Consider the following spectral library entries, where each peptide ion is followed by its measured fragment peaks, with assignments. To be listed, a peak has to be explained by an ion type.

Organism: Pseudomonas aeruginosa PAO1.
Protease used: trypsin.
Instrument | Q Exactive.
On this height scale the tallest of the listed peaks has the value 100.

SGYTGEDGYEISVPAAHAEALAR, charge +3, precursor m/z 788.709
175.12	5	y1
193.10	3	int. GY-CO
215.14	2	int. EI-CO
221.09	2	int. GY
237.12	3	int. YT-CO
240.13	1	int. PAA
243.13	2	int. EI
265.12	6	int. YT
293.11	3	int. YE
302.10	2	int. GED
304.13	2	int. GYT-H2O
308.12	9	b3
312.15	3	int. EIS-H2O
322.14	3	int. GYT
330.16	2	int. EIS
350.13	4	int. GYE
384.21	5	y7++
391.16	4	b4-H2O
403.14	3	int. TGED
409.17	7	b4
419.73	2	y8++
430.28	4	y4
465.16	5	int. EDGY
466.19	2	b5
503.78	33	y10++
553.31	2	y11++
553.81	2	y11++ iso1
559.32	4	y5
577.22	4	b6-H2O
595.24	4	b6
596.82	5	y12++
630.36	7	y6
653.37	6	y13++
717.89	5	y14++
767.41	10	y7
827.93	4	y16++
838.46	6	y8
885.44	4	y17++
909.49	4	y9
978.47	6	y19++
989.51	2	y10-NH3
1006.54	100	y10
1028.99	4	y20++
1059.39	2	b10
1105.61	8	y11
1192.64	22	y12
1305.74	5	y13
1434.76	4	y14
Match confidence: very strong, 99%

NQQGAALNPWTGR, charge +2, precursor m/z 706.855
101.07	14	imm(Q)
129.07	4	int. GA
175.12	18	y1
226.08	28	b2-NH3
232.14	5	y2
243.11	48	b2
257.12	4	int. QQ
333.19	12	y3
354.14	5	b3-NH3
371.17	15	b3
411.16	5	b4-NH3
576.79	5	y11-H2O++
616.32	69	y5
640.83	5	y12-H2O++
730.36	48	y6
843.44	37	y7
914.48	52	y8
985.52	20	y9
1042.54	100	y10
1153.58	11	y11-NH3
1170.61	53	y11
Match confidence: very strong, 99%

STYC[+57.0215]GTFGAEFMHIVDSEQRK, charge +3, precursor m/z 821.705
171.08	9	b2-H2O
189.09	18	b2
334.14	33	b3-H2O
431.27	15	y3
647.35	45	y5
762.37	23	y6
823.90	55	y14++
861.44	44	y7
897.44	46	y15++
947.96	27	y16++
967.47	30	y17-H2O++
974.52	25	y8
976.47	100	y17++
1047.48	10	y18-H2O++
1047.97	25	y18-NH3++
1056.48	55	y18++
1111.58	40	y9
1138.02	15	y19++
1242.62	22	y10
Match confidence: very strong, 99%

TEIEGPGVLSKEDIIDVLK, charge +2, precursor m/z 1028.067
147.11	30	y1
201.12	8	int. LS
203.10	22	a2
231.10	100	b2
260.20	46	y2
344.18	29	b3
359.27	29	y3
473.23	9	b4
474.29	31	y4
587.37	20	y5
684.32	8	b7
700.46	12	y6
763.45	47	y14++
763.95	51	y14++ iso1
783.39	30	b8
791.96	79	y15++
848.93	28	b16++
856.47	37	y16++
913.02	37	y17++
913.53	53	y17++ iso1
1019.06	12	p-H2O++
1019.56	30	p-NH3++
1159.65	57	y10
1223.60	24	b12-NH3
1272.74	75	y11
1355.66	12	b13
1428.83	11	y13
1468.74	11	b14
1525.88	46	y14
1582.90	54	y15
1696.88	22	b16
1711.95	31	y16
1795.95	10	b17
Match confidence: very strong, 99%

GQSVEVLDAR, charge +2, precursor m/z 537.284
84.04	8	imm(E-H2O)
86.10	26	imm(L/I)
158.09	8	a2
169.06	58	b2-NH3
175.12	19	y1
186.09	88	b2
246.16	87	y2
255.11	39	b3-H2O
256.09	10	b3-NH3
273.12	22	b3
354.18	10	b4-H2O
361.18	17	y3
474.27	27	y4
573.34	44	y5
684.36	8	y6-H2O
702.38	96	y6
801.45	34	y7
888.48	100	y8
Match confidence: very strong, 99%